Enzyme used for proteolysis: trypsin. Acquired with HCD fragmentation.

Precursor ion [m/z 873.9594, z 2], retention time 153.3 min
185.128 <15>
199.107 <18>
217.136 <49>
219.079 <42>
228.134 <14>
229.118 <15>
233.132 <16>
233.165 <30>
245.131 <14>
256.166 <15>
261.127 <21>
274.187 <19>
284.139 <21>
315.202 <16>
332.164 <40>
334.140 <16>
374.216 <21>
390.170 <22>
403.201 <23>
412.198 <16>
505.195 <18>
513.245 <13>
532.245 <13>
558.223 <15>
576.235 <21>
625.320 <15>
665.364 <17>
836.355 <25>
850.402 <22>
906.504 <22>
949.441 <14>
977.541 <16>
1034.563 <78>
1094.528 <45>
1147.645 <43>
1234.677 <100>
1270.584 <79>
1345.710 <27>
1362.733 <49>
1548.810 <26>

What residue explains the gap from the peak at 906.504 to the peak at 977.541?
The spacing of 71.037 matches alanine (A), whose residue mass is 71.037.

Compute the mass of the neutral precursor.
1745.904 Da, from (m/z − 1.00728) × 2.

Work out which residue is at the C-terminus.
Arginine, R.

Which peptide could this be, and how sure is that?
TPWQSLGAQLYVEVR 0.99

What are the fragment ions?
| m/z | ion |
|---|---|
| 199.107 | b2 |
| 274.187 | y2 |
| 412.198 | internal PWQ |
| 513.245 | b4 |
| 665.364 | y5 |
| 906.504 | y7 |
| 977.541 | y8 |
| 1034.563 | y9 |
| 1147.645 | y10 |
| 1234.677 | y11 |
| 1345.710 | y12-NH3 |
| 1362.733 | y12 |
| 1548.810 | y13 |

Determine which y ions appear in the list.
y2, y5, y7, y8, y9, y10, y11, y12 and y13.

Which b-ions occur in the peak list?
b2 and b4.

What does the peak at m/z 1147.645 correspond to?
It is y10 at m/z 1147.645: the last 10 residues (LGAQLYVEVR), charge 1+.

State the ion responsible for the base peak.
The peak at m/z 1234.677 comes from y11, that is, the last 11 residues (SLGAQLYVEVR), charge 1+.